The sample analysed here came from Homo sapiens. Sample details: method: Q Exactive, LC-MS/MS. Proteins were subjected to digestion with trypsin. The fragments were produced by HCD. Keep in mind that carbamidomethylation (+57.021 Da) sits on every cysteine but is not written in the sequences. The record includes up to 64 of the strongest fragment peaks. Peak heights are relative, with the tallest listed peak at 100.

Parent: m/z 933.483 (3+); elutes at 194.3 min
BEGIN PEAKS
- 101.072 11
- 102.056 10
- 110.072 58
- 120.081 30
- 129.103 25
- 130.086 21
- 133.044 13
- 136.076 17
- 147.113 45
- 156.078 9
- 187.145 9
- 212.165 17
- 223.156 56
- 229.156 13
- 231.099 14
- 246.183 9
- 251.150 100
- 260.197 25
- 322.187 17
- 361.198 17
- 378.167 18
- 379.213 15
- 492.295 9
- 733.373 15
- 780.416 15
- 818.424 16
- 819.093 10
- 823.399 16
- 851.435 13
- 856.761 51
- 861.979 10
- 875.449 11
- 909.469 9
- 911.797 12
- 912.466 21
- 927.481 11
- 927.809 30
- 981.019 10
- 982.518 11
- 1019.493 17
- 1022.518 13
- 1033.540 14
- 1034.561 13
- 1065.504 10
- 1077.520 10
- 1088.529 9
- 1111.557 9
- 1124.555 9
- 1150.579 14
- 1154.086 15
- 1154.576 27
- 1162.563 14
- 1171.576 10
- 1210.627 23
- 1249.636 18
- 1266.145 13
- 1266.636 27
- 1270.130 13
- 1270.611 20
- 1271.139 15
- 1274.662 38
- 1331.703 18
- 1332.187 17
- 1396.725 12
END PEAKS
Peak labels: {"y1 +K": 147.113, "y2 +L": 260.197, "y6": 733.373, "y9 +TQD": 1077.520, "y19 2+": 1154.086, "y20 2+ +I": 1210.627, "y21 2+ +Q": 1274.662, "b2 +HL": 251.150, "b3 +Q": 379.213, "b4 +I": 492.295, "b8": 982.518, "b9 +E": 1111.557, "b17 2+": 1033.540, "b21 2+": 1270.130, "y1-H2O": 129.103, "y1-NH3": 130.086, "y18-NH3 2+": 1088.529, "y21-NH3 2+": 1266.145, "b3-H2O": 361.198, "b7-NH3": 818.424, "a2": 223.156, "precursor-H2O 3+": 927.481, "precursor-NH3 3+": 927.809, "TE internal": 231.099, "TFE internal": 378.167, "immonium Q": 101.072, "immonium E": 102.056, "immonium H": 110.072, "immonium F": 120.081, "y21-NH3 2+ isotope": 1266.636}
ID: HLQINQTFEELRLVTQDTENELK (strong, 90%)
PTMs: none | Elemental formula: C121H196N34O42 | Monoisotopic mass: 2797.4246 Da | Intensity explained: 58% | Bonds covered: 9 of 22 | Measured neutral mass: 2797.427 Da